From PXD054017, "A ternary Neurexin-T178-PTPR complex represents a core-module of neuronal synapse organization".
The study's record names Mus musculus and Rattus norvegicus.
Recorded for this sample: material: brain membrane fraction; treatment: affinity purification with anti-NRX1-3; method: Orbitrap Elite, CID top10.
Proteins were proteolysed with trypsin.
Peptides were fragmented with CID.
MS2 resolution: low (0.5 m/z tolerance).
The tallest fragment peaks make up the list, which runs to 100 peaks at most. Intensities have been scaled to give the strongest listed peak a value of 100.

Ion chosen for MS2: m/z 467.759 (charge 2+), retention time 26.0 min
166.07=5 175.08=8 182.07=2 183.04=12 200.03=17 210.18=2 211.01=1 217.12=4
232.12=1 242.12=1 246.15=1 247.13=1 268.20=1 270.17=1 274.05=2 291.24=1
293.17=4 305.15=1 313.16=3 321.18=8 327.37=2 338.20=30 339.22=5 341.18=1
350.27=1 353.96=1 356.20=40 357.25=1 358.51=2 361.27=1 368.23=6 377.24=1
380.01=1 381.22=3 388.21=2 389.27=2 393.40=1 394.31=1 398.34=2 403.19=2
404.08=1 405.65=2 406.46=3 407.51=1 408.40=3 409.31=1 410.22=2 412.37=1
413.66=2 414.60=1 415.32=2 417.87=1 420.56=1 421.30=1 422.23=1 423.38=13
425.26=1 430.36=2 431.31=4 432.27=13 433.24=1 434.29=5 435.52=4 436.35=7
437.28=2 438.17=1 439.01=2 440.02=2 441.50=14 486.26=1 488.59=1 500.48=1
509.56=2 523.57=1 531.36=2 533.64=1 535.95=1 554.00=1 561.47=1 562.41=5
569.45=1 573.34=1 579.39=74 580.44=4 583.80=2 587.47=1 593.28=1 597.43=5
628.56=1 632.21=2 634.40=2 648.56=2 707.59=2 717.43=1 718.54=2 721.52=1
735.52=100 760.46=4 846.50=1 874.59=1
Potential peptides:
#1 AQK[Formyl]LQYR - 0.90
Modifications: formylation on K3; Molecular formula: C41H67N13O12; Theoretical neutral mass: 933.5032 Da; Explained intensity: 64%; Bond coverage: 5 of 6; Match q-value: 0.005; Measured neutral mass: 933.503 Da; Order not fixed by the main ion series: L4-Q5
Fragment matches: 175.08 is y1, 182.07 is b2-H2O, 183.04 is b2-NH3, 200.03 is b2, 321.18 is y2-NH3, 338.20 is y2, 356.20 is b3, 357.25 is b3+i, 368.23 is y5^2, 432.27 is y6^2, 562.41 is y4-NH3, 579.39 is y4, 597.43 is b5, 735.52 is y5, 760.46 is b6